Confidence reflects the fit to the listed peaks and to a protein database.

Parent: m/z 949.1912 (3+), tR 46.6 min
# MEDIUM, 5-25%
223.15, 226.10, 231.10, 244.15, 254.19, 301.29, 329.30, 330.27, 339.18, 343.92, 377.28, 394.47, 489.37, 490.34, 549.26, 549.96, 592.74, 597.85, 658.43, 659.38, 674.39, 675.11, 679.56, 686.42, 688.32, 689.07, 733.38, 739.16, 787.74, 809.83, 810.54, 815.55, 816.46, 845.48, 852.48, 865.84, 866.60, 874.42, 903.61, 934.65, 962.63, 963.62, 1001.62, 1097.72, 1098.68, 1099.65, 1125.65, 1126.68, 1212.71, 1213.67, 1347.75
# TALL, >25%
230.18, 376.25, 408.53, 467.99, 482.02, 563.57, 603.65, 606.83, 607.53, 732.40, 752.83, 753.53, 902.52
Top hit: [TMT6plex]-VK[TMT6plex]EFYSYENEPVGIENLK[TMT6plex]
Conf.: 99%
PTMs: a TMT 6/10/11-plex tag on the N-terminus, a TMT 6/10/11-plex tag on K2 and a TMT 6/10/11-plex tag on K18
Monoisotopic mass: 2844.5518 Da
Error: -0.0 ppm
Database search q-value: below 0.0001
Protein: Microsomal triglyceride transfer protein large subunit (Mttp, O08601)
Organism: Mus musculus
Observed mass: 2844.552 Da
Ion assignments:
376.25	y(1)
482.02	b(4)^2
603.65	y(3)
563.57	b(5)^2
606.83	b(6)^2
408.53	b(3)^2
902.52	y(6)
732.40	y(4)
752.83	b(8)^2
1098.68	y(8)
489.37	y(2)
815.55	b(3)
549.96	y(8)^2
809.83	b(9)^2
903.61	y(6) iso1
329.30	b(1)
301.29	a(1)
688.32	b(7)^2
1099.65	y(8) iso1
962.63	b(4)
934.65	a(4)
1097.72	a(5)
1125.65	b(5)
1212.71	b(6)
1001.62	y(7)
686.42	b(2)
658.43	a(2)
377.28	y(1) iso1
963.62	b(4) iso1
1126.68	b(5) iso1
816.46	b(3) iso1
845.48	y(5)
343.92	b(2)^2
874.42	b(10)^2
1347.75	a(7)
490.34	y(2) iso1
1213.67	b(6) iso1

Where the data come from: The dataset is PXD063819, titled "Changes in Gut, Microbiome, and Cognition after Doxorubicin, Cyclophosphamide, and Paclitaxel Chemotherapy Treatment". Source species: Mus musculus. Enzyme: trypsin. The experiment used Orbitrap Eclipse as its mass spectrometer. Expect fragment mass errors of up to 0.5 m/z.